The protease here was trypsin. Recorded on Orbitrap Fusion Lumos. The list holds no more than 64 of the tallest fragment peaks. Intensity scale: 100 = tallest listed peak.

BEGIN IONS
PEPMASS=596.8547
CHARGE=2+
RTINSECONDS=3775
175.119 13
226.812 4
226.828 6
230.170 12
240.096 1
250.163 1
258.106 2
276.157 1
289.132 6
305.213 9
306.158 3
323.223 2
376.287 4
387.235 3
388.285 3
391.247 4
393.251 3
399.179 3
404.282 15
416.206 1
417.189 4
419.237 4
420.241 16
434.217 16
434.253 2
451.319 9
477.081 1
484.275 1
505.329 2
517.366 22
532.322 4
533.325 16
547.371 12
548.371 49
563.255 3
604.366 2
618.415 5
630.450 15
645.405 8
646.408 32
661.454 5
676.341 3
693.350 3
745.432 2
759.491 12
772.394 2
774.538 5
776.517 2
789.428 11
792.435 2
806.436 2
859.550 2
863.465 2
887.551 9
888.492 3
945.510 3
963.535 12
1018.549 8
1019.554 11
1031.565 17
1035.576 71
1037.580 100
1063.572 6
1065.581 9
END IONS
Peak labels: 175.119 y1; 289.132 y2-NH3; 305.213 cleaved tag; 306.158 y2; 376.287 a1; 404.282 b1; 416.206 y3-H2O; 417.189 y3-NH3; 434.217 y3; 484.275 internal LIEQ; 517.366 b2; 563.255 y4; 630.450 b3; 676.341 y5; 759.491 b4; 772.394 y6-NH3; 789.428 y6; 859.550 a5; 887.551 b5
Rank 1: (tmtpro)-VLIEQMR [very strong, 99%]
Monoisotopic mass: 1191.6970 Da
Precursor error: -1.8 ppm
Explained intensity: 24%
Protein's organism: Bdellovibrio bacteriovorus
Measured neutral mass: 1191.695 Da